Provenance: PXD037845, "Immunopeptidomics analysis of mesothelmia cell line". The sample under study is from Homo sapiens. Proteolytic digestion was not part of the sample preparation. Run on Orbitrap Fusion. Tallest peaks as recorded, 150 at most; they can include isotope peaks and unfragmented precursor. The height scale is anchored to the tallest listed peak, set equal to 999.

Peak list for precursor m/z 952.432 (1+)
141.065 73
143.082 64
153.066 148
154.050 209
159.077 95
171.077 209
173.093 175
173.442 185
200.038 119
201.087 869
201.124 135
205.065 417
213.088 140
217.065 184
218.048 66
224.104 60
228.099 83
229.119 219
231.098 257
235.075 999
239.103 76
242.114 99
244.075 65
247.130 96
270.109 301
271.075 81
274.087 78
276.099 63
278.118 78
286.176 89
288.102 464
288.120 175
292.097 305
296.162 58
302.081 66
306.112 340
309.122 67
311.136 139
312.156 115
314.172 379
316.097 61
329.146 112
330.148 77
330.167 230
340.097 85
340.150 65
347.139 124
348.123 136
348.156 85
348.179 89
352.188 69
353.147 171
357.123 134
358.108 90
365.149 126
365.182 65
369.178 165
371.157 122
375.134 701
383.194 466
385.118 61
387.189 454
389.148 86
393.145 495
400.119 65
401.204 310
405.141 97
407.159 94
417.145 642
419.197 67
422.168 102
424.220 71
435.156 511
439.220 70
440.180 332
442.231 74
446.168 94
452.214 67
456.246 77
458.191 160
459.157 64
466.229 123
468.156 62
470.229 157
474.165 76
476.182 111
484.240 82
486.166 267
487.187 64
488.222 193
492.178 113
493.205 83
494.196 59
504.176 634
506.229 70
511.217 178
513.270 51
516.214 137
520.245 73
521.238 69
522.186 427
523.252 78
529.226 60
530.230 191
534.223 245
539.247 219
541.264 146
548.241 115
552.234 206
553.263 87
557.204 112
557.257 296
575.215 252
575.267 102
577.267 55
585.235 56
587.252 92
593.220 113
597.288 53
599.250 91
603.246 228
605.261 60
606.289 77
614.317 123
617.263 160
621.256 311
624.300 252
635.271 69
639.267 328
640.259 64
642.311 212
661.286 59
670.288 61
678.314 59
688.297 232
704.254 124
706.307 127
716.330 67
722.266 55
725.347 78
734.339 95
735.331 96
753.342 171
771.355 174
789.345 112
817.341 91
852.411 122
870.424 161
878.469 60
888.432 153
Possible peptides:
1. AEISM[Oxidation]GTEV: confident, 99%
Modified residues: oxidation on M5; Formula: C38H65N9O17S; Monoisotopic mass: 951.4219 Da; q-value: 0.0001; From protein: Nucleolar protein 58 (NOP58, Q9Y2X3); Protein's organism: Homo sapiens; Order not shown by the fragments: A1-E2, E8-V9
Fragment matches: 173.093 [a2], 201.087 [b2], 229.119 [y2-H2O], 247.130 [y2], 270.109 [internal-GTE-H2O], 274.087 [internal-SM[Oxidation]G-H2O], 286.176 [a3], 288.102 [internal-M[Oxidation]GT-H2O], 288.120 [internal-GTE], 292.097 [internal-SM[Oxidation]G], 306.112 [internal-M[Oxidation]GT], 314.172 [b3], 330.167 [y3-H2O], 348.179 [y3], 383.194 [b4-H2O], 387.189 [y4-H2O], 393.145 [internal-SM[Oxidation]GT], 401.204 [b4], 435.156 [internal-M[Oxidation]GTE], 484.240 [b5-CH4SO], 520.245 [a5], 530.230 [b5-H2O], 534.223 [y5-H2O], 541.264 [b6-CH4SO], 548.241 [b5], 552.234 [y5], 575.267 [y6-CH4SO], 577.267 [a6], 587.252 [b6-H2O], 605.261 [b6], 621.256 [y6-H2O], 639.267 [y6], 642.311 [b7-CH4SO], 678.314 [a7], 688.297 [b7-H2O], 706.307 [b7], 734.339 [y7-H2O], 771.355 [b8-CH4SO], 817.341 [b8-H2O], 888.432 [prec-CH4SO]